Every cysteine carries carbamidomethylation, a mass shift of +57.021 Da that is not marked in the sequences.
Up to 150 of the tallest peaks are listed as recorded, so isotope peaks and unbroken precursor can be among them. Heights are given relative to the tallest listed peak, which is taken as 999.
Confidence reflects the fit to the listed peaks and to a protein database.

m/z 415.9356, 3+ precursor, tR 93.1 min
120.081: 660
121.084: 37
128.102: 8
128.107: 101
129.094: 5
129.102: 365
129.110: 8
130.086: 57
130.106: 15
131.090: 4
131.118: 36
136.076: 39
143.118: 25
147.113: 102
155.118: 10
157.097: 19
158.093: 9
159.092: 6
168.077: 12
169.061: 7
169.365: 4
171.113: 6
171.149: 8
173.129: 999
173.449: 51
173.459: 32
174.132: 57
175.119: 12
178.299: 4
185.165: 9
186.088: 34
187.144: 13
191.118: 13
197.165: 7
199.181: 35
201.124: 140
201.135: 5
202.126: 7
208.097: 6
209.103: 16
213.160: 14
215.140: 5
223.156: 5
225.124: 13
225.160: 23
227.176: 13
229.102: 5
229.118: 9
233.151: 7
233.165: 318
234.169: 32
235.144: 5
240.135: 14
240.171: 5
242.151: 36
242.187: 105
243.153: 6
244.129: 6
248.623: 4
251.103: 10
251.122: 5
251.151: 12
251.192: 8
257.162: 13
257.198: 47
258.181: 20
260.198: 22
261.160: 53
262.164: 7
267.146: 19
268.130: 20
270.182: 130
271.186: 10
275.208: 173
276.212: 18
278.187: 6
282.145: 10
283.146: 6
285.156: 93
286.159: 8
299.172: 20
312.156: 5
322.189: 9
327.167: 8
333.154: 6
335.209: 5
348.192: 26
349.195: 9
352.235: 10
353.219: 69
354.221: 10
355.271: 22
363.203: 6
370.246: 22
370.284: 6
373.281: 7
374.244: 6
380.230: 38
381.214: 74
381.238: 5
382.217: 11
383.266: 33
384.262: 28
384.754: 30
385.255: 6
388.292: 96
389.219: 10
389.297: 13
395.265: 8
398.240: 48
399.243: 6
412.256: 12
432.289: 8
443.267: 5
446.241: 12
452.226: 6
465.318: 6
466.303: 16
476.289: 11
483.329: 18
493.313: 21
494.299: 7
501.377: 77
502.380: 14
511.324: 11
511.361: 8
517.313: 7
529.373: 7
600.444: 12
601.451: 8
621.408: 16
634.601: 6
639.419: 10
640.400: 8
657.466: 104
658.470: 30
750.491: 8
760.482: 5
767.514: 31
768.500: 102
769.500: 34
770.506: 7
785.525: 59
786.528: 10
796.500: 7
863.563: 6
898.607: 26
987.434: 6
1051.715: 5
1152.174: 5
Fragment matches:
147.113 → y1
275.208 → y2
388.292 → y3
501.377 → y4
251.192 → y4^2
600.444 → y5
657.466 → y6
785.525 → y7
898.607 → y8
201.124 → b2
348.192 → b3
129.102 → y1-H2O
130.086 → y1-NH3
257.198 → y2-H2O
258.181 → y2-NH3
370.284 → y3-H2O
768.500 → y7-NH3
384.754 → y7-NH3^2
443.267 → b4-H2O
173.129 → a2
157.097 → internal GV
158.093 → internal QG-CO
185.165 → internal VL-CO
186.088 → internal QG
199.181 → internal LL-CO
213.160 → internal VL
227.176 → internal LL
233.165 → internal IF-CO
242.151 → internal LQ
242.187 → internal LK
261.160 → internal IF
270.182 → internal GVL
285.156 → internal QGV
299.172 → internal LQG
355.271 → internal LLK
374.244 → internal IFL
383.266 → internal GVLL
389.219 → internal FLQ
398.240 → internal LQGV
446.241 → internal FLQG
120.081 → Imm-F
121.084 → Imm-F M+1
130.106 → y1-H2O M+1
131.090 → y1-NH3 M+1
174.132 → a2 M+1
202.126 → b2 M+1
234.169 → internal IF-CO M+1
243.153 → internal LQ M+1
262.164 → internal IF M+1
271.186 → internal GVL M+1
276.212 → y2 M+1
286.159 → internal QGV M+1
349.195 → b3 M+1
385.255 → y7-NH3^2 M+1
389.297 → y3 M+1
399.243 → internal LQGV M+1
502.380 → y4 M+1
601.451 → y5 M+1
658.470 → y6 M+1
769.500 → y7-NH3 M+1
770.506 → y7-NH3 M+2
786.528 → y7 M+1
Top hit: SIFLQGVLLKK
How sure: near certain, 99%
Theoretical neutral mass: 1244.7856 Da
Share of listed intensity explained: 78%
Cleavages seen: 9 of 10
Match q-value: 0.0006
Source protein: Oxidoreductase, aldo/keto reductase family protein (HMPREF0397_1947, D5RFG2)
Residues: 184-194

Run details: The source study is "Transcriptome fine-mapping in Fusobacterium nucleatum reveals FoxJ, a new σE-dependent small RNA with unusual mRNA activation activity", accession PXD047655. This sample is of Fusobacterium nucleatum subsp. nucleatum ATCC 23726 origin. The sample: strain: ATCC 23726; material: cells; genome: NZ_CP028109.1. Protease used: trypsin. The peptide ions were fragmented by HCD; the mass spectrometer was Orbitrap Fusion.